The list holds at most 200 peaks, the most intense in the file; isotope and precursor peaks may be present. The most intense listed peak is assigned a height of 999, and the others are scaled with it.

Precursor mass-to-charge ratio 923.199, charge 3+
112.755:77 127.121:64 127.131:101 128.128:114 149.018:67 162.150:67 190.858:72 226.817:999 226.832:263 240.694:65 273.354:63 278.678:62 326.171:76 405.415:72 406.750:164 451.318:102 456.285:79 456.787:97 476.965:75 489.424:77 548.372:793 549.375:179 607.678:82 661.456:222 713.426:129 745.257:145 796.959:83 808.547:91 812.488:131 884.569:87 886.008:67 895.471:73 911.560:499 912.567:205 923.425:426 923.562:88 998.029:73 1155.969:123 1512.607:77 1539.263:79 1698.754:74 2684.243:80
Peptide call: [TMTpro]-HTGLVVPLDAANVDTDAIIPK[TMTpro]
Reliability: highly likely
Modified residues: a TMTpro tag on the N-terminus and a TMTpro tag on K21
Formula: C112[13C]14H209N27[15N]4O37
Monoisotopic mass: 2766.5777 Da
Explained intensity: 44%
Bonds covered: 6 of 20
Interpreted peaks: 127.121 = reporter ion | 127.131 = reporter ion | 128.128 = reporter ion | 326.171 = PLD internal | 406.750 = b5++ | 451.318 = y1+ | 456.285 = b6++ | 548.372 = y2+ | 549.375 = y2+ iso1 | 661.456 = y3+ | 713.426 = b4+ | 812.488 = b5+ | 911.560 = b6+ | 912.567 = b6+ iso1

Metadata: The digesting enzyme was trypsin. Instrument for these spectra: Orbitrap Fusion Lumos.